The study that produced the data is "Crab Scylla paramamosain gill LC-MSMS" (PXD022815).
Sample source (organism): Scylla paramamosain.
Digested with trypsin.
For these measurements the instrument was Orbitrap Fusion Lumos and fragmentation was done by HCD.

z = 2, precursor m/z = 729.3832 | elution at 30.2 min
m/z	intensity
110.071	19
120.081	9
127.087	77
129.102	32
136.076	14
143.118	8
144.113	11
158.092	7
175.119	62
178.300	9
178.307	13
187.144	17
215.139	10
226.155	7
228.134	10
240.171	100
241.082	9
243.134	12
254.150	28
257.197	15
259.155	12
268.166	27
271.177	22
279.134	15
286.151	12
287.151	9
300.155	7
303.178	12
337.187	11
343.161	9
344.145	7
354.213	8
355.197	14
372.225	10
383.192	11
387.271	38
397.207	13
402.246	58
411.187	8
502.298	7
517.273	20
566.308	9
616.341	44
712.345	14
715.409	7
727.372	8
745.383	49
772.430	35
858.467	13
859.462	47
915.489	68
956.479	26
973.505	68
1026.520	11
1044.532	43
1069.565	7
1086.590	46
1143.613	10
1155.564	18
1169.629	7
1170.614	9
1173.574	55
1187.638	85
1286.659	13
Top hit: K[+43.0058]LEEGIEVDVQR
Match confidence: weak
Close rivals: [+43.0058]-KLEEGIEVDVQR [very weak]
The site of the modification is ambiguous.
Observed mass: 1456.752 Da
Fragment matches under the best match: 144.11 -> a1; 158.09 -> y1-NH3; 175.12 -> y1; 257.20 -> a2; 268.17 -> b2-NH3; 286.15 -> y2-NH3; 300.16 -> int EGI; 303.18 -> y2; 343.16 -> int DVQ; 344.15 -> int EVD; 397.21 -> b3-NH3; 402.25 -> y3; 517.27 -> y4; 616.34 -> y5; 727.37 -> y6-H2O; 745.38 -> y6; 858.47 -> y7; 915.49 -> y8; 1026.52 -> y9-H2O; 1044.53 -> y9; 1155.56 -> y10-H2O; 1173.57 -> y10; 1286.66 -> y11